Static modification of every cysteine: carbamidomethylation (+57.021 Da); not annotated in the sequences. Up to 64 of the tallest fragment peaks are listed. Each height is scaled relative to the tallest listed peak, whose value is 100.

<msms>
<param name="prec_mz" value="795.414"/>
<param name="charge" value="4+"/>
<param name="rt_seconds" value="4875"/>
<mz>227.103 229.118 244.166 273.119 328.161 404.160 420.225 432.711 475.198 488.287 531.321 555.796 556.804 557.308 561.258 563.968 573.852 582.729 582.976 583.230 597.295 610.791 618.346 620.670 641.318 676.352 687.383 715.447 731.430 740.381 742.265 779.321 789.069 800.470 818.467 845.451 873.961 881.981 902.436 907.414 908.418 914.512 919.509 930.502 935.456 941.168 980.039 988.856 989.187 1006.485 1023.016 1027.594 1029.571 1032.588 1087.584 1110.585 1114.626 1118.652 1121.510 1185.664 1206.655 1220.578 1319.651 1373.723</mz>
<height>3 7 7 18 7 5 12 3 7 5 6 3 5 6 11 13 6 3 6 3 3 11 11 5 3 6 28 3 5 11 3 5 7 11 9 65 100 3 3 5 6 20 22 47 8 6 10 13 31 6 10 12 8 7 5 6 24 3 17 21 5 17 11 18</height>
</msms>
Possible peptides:
1) DVGSYQEKVDVVLGPIQLQTPPRREEEP (90%)
Modifications: none | Monoisotopic mass: 3177.6306 Da | Explained intensity: 53% | Protein match: Scavenger receptor cysteine-rich domain-containing protein DMBT1 (DMBT1, Q9UGM3) | Stretches of unproven order: D1-V2, G3-E7, P15-I16, L18-P28
What each peak is: 227.103 [y2-H2O] | 561.258 [b10++] | 563.968 [y14+++] | 582.976 [y15+++] | 610.791 [b11++] | 620.670 [y16+++] | 676.352 [y11++] | 740.381 [y12++] | 779.321 [b7] | 845.451 [y14++] | 873.961 [y15++] | 907.414 [b8] | 908.418 [b8 isotope] | 930.502 [y16++] | 980.039 [y17++] | 988.856 [y26+++] | 989.187 [y26+++ isotope] | 1006.485 [b9] | 1029.571 [y18++] | 1121.510 [b10] | 1220.578 [b11] | 1319.651 [b12]

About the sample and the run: Sample species: Homo sapiens. Sample conditions: strain: A549; material: cells; treatment: TNF-alpha; extract: FLAG-TNF receptor complex pull-down, in-gel digestion; method: SILAC labelling; fraction: 4. Peptides were fragmented with HCD.